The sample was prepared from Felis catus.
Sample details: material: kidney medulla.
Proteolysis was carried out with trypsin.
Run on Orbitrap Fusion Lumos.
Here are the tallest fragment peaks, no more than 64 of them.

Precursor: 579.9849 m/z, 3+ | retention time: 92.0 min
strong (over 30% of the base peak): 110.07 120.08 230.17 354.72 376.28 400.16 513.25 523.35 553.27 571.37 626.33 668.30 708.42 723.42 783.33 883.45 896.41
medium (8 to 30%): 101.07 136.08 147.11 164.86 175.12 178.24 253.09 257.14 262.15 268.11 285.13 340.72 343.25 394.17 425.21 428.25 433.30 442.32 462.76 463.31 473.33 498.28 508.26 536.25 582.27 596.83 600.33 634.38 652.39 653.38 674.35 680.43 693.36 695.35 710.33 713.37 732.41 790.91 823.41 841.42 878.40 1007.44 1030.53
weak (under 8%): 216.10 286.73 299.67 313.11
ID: [TMT6plex]-LVEHFC[Carbamidomethyl]AEFK[TMT6plex] (near certain)
Modifications: a TMT 6/10/11-plex tag on the N-terminus, carbamidomethylation on C6 and a TMT 6/10/11-plex tag on K10 | Chemical formula: C75[13C]8H126N16[15N]2O20S | Calculated mass: 1736.9326 Da | Error: +0.2 ppm | Intensity explained: 52% | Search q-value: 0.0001 | Source protein: Heat shock protein 105 kDa (HSPA4L, A0ABI7YCK3) | Location: 261-270 | Order not shown by the fragments: none
Labelled peaks:
571.37 → b3+
354.72 → b4++
110.07 → imm H
120.08 → imm F
376.28 → y1+
883.45 → y5+
513.25 → int. VEHF
523.35 → y2+
723.42 → y4+
230.17 → whole tag
708.42 → b4+
508.26 → b6++
285.13 → int. HF
652.39 → y3+
1030.53 → y6+
428.25 → b5++
343.25 → b1+
442.32 → b2+
680.43 → a4+
634.38 → y3-H2O+
257.14 → int. HF-CO